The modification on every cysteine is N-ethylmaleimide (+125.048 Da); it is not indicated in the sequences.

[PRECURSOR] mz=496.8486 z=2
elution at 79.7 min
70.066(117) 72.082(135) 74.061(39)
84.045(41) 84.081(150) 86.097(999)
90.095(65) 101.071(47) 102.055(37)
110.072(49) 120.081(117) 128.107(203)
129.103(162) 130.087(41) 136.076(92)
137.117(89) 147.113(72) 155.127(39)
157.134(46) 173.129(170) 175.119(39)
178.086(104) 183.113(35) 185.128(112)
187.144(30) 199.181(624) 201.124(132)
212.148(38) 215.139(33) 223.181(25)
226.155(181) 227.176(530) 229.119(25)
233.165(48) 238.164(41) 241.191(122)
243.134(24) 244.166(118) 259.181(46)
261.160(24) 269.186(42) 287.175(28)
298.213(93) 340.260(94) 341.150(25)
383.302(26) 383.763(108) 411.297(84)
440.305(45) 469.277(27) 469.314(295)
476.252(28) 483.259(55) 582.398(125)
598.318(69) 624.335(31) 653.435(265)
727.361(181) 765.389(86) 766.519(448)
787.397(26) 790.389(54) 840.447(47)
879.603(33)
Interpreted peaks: 147.113 y1+; 244.166 y2+; 469.314 y4+; 582.398 y5+; 653.435 y6+; 766.519 y7+; 383.763 y7++; 879.603 y8+; 440.305 y8++; 227.176 b2+; 340.260 b3+; 411.297 b4+; 129.103 y1-H2O+; 130.087 y1-NH3+; 226.155 y2-H2O+; 199.181 a2+; 383.302 a4+; 157.134 int(LA-CO); 185.128 int(LA); 298.213 int(LLA); 70.066 imm P; 84.081 imm K-NH3; 86.097 imm L/I
Best hit: LLLALPKPK
Match probability: 99%
Formula: C49H89N11O10; Precursor error: +3.3 ppm; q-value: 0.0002; Source protein: LD14179p (Dmel\CG17249, Q9W0B6); Residues: 75-83; Organism: Drosophila melanogaster; Precursor neutral mass: 991.683 Da; Order taken from the database: P6-K7

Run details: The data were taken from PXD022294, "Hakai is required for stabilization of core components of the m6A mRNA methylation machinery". Source organism: Drosophila melanogaster. Sample details: strain: S2R+; material: cells; silac mix: Hakai knockdown (heavy) vs lacZ control knockdown (light), forward. Protease used: trypsin. MS instrument: Q Exactive Plus | fragmentation: HCD.